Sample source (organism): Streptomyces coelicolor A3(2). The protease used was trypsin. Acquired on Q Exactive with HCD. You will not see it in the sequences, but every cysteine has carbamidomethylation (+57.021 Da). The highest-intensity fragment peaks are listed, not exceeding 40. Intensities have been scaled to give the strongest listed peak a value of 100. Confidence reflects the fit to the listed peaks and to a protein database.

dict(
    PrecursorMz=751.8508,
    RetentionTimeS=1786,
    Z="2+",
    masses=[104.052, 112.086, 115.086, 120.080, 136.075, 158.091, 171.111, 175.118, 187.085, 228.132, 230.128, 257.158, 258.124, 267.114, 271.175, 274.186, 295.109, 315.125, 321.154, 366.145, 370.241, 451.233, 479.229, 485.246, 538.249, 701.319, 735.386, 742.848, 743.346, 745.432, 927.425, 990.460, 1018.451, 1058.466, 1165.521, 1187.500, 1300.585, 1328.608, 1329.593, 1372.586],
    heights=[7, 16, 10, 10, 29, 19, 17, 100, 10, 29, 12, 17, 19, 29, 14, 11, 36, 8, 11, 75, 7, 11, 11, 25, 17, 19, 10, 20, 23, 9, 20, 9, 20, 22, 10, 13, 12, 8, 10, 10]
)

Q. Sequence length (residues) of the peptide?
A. 13 amino acid residues.

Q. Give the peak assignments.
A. 175.118 [y1]; 228.132 [b3]; 136.075 [imm(Y)]; 485.246 [y3]; 743.346 [p-H2O^2+ M+1]; 1058.466 [y8-NH3]; 1018.451 [b10]; 742.848 [p-H2O^2+]; 927.425 [y7-NH3]; 701.319 [y5]; 158.091 [y1-NH3]; 538.249 [y8^2+]; 171.111 [b2]; 112.086 [imm(R-NH3)]; 1187.500 [y9-NH3]; 321.154 [y2-NH3]; 1165.521 [b11]; 1372.586 [y12-NH3]; 120.080 [imm(F)]; 990.460 [a10]; 315.125 [int GGAE]; 104.052 [imm(M)]

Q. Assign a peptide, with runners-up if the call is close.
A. LGGAEMSRSEFYR (firm, 99%)

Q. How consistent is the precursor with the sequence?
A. The calculated m/z is 751.8565, so the error is -7.5 ppm.

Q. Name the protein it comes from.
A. Small ribosomal subunit protein uS3 (rpsC, Q9L0D4), residues 156 to 168.